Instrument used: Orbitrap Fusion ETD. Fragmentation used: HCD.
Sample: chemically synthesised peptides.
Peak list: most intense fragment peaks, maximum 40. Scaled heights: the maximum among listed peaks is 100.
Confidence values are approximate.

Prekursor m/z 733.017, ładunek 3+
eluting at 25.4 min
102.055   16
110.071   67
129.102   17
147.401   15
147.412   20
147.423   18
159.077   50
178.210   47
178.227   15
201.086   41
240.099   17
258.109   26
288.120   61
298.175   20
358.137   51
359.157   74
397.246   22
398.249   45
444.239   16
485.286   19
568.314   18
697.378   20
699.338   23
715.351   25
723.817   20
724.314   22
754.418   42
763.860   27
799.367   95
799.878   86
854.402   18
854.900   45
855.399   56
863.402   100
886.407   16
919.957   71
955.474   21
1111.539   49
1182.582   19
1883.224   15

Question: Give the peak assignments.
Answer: y3 +HSD (358.137) | y10 (1111.539) | y11 +A (1182.582) | y13(2+) +SQ (699.338) | y14(2+) +E (763.860) | y15(2+) +A (799.367) | y16(2+) +Q (863.402) | y17(2+) +L (919.957) | y18(2+) +A (955.474) | b2 +TG (159.077) | b3 +E (288.120) | b4 +A (359.157) | y16-H2O(2+) (854.402) | y16-NH3(2+) (854.900) | int(EA) (201.086) | int(GEA-H2O) (240.099) | int(GEA) (258.109) | immonium E (102.055) | immonium H (110.071) | y15(2+) 13C (799.878) | y16-NH3(2+) 13C (855.399)

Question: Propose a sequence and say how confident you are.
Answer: TGEALQAESQAPKELSQAHSD - secure

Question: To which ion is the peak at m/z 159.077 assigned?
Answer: The ion b2 gives the peak at m/z 159.077; it corresponds to the first 2 residues (TG), charge 1+.

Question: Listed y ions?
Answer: y3, y10, y11, y13, y14, y15, y16, y17 and y18.

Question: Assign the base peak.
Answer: Peak at m/z 863.402, assigned y16(2+): the last 16 residues (QAESQAPKELSQAHSD), charge 2+.